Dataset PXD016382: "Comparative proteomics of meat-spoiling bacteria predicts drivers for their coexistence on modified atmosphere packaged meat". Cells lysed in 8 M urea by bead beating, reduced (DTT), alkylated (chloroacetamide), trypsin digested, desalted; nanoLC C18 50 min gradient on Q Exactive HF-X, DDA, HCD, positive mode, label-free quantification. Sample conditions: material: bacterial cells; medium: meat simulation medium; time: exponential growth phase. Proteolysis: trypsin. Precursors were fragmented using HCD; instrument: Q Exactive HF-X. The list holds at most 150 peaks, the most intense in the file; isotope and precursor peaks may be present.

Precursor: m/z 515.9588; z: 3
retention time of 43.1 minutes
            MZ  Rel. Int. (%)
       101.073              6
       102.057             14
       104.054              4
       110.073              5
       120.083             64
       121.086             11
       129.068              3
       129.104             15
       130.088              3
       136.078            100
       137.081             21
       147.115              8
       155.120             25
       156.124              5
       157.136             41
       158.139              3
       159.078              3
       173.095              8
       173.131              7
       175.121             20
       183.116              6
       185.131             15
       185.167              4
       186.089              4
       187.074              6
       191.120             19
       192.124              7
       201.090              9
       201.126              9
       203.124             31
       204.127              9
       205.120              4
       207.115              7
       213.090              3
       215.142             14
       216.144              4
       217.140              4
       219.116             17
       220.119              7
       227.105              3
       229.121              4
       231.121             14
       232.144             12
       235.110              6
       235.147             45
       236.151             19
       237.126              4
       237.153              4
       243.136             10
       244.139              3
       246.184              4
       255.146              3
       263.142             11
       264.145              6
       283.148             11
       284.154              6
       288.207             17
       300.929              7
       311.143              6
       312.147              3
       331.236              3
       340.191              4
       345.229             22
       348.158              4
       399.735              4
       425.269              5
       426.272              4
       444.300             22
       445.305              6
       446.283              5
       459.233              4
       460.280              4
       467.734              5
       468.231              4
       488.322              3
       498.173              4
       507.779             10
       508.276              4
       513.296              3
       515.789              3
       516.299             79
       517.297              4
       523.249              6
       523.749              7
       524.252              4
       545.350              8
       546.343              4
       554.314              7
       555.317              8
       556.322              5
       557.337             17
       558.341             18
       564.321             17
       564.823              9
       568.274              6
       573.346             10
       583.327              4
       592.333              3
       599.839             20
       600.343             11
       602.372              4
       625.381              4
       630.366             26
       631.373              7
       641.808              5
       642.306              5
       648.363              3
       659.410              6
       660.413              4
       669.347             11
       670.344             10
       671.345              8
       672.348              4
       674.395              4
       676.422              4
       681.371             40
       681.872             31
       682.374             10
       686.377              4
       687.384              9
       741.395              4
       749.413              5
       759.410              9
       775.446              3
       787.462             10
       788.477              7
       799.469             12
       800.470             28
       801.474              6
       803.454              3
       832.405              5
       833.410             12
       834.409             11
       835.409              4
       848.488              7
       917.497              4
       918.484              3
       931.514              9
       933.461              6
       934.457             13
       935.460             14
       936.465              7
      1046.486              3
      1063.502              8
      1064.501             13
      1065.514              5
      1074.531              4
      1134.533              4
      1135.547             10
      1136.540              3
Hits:
  KLGFVGGQEGEVIGR | firm
Formula: C68H112N20O21; Calculated mass: 1544.8311 Da; Cleavages seen: 10 of 14; Observed mass: 1544.855 Da; Residues whose order the peaks leave open: K1-F4, G7-Q8
Marked peaks: {"120.08": "imm(F)", "630.37": "y6", "345.23": "y3", "444.30": "y4", "175.12": "y1", "102.06": "imm(E)", "232.14": "y2", "121.09": "imm(F) iso1", "787.46": "b8", "573.35": "y5", "759.41": "y7", "545.35": "b5", "631.37": "y6 iso1", "445.31": "y4 iso1", "101.07": "imm(Q)", "446.28": "b4", "686.38": "b14^2+", "741.40": "y7-H2O", "602.37": "b6"}
Probable co-eluting peptide: VYFAETYDEHLR/3 at m/z 514.92, with b2 263.14, y2 288.21, y3 425.27, y4 554.31, y6 832.41, y7 933.46